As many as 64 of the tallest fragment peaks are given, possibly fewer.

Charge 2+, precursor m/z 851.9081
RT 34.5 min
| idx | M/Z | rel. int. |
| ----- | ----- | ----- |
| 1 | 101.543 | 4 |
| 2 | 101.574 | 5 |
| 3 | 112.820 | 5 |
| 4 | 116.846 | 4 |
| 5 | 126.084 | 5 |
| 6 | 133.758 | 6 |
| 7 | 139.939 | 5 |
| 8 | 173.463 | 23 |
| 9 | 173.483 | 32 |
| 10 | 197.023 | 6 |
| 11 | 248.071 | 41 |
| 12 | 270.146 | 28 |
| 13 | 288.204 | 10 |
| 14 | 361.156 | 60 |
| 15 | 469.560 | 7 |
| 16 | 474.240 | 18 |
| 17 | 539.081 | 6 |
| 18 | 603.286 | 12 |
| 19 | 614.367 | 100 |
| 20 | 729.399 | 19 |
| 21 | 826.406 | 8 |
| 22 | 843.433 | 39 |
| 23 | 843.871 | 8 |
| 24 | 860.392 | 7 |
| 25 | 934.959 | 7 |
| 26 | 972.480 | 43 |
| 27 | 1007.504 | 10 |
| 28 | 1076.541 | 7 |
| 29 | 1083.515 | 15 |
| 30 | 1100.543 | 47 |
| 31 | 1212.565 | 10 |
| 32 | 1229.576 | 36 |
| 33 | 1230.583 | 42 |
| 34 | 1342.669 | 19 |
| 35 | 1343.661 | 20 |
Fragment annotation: [(248.071, "b2"), (288.204, "y2"), (361.156, "b3"), (474.240, "b4"), (603.286, "b5"), (614.367, "y5"), (729.399, "y6"), (826.406, "y7-NH3"), (843.433, "y7"), (860.392, "b7"), (972.480, "y8"), (1083.515, "y9-NH3"), (1100.543, "y9"), (1212.565, "y10-NH3"), (1229.576, "y10"), (1230.583, "y10 isotope"), (1342.669, "y11"), (1343.661, "y11 isotope")]
Likeliest peptide: SC(+57.02)ILEQENDPTQLR
Conf.: secure, 99%
Runners-up: -
Mods: carbamidomethylation on C2
Elemental formula: C69H115N21O27S
Monoisotopic mass: 1701.7992 Da
Intensity explained: 76%
Backbone bonds with an ion: 9 of 13
Protein: Acetyl-CoA/biotin carboxylase (cut6, B6K3W9)
Location: 719-732
Organism: Schizosaccharomyces japonicus
Measured neutral mass: 1701.802 Da
Residues whose order the peaks leave open: S1-C2, P10-Q12, L13-R14

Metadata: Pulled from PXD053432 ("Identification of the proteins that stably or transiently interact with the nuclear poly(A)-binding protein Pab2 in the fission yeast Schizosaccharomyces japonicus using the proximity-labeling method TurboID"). Origin (species): Schizosaccharomyces japonicus. Sample details: material: vegetative cells; genotype: parental strain (untagged); treatment: no bait (parental control); extract: streptavidin enrichment of biotinylated proteins. For digestion, trypsin was used. Measured on Orbitrap Fusion (HCD).